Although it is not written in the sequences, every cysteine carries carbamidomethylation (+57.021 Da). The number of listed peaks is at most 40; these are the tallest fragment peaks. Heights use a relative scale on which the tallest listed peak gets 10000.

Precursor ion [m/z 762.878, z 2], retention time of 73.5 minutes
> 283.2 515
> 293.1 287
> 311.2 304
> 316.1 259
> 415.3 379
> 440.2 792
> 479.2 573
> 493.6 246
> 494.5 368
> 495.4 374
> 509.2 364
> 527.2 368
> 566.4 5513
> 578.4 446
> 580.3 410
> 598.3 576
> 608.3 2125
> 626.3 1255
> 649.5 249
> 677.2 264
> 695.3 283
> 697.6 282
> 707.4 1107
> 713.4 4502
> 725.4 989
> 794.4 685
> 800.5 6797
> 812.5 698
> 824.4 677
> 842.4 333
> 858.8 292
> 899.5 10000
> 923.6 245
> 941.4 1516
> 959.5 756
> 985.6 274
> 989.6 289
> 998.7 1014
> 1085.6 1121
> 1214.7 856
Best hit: FYESVVSFPFFR (high, 99%)
Formula: C77H101N15O18; Matched intensity: 87%; Bonds covered: 7 of 11; Observed mass: 1523.741 Da; Stretches of unproven order: F1-Y2, P9-R12
Peaks accounted for: a2 at 283.2, b2-18 at 293.1, b2 at 311.2, b3 at 440.2, b4-18 at 509.2, b4 at 527.2, y4 at 566.4, a5 at 598.3, b5-18 at 608.3, b5 at 626.3, b6-18 at 707.4, y5 at 713.4, b6 at 725.4, b7-18 at 794.4, y6 at 800.5, b7 at 812.5, y7 at 899.5, b8-18 at 941.4, b8 at 959.5, y8 at 998.7, y9 at 1085.6, y10 at 1214.7

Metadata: Organisms in this study: Mus musculus and Rattus norvegicus. The proteins were cleaved with trypsin. Ions fragmented via CID. Fragments were measured at unit resolution, so match them within 0.5 m/z.